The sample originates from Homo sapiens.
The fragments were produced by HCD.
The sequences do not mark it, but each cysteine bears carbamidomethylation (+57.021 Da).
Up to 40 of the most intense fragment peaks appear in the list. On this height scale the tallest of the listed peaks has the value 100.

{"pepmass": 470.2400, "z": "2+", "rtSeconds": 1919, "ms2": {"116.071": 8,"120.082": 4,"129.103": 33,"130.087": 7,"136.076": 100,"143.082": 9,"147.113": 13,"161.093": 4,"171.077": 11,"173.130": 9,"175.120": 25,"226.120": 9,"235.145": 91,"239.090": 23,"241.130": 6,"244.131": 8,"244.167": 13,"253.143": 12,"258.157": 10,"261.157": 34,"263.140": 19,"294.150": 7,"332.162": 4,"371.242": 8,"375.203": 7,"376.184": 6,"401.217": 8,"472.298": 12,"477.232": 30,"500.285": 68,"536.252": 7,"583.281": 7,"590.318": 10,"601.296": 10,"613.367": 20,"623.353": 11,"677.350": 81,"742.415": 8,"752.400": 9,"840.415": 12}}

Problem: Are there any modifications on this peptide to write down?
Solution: No reportable modification.

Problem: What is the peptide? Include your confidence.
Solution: VYSITDNK 90%

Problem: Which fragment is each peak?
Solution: 136.076 imm(Y), 235.145 a2+, 677.350 y6+, 261.157 y2+, 129.103 y1-H2O+, 477.232 y4+, 263.140 b2+, 147.113 y1+, 840.415 y7+, 590.318 y5+, 244.131 y2-NH3+, 130.087 y1-NH3+, 376.184 y3+, 332.162 b3-H2O+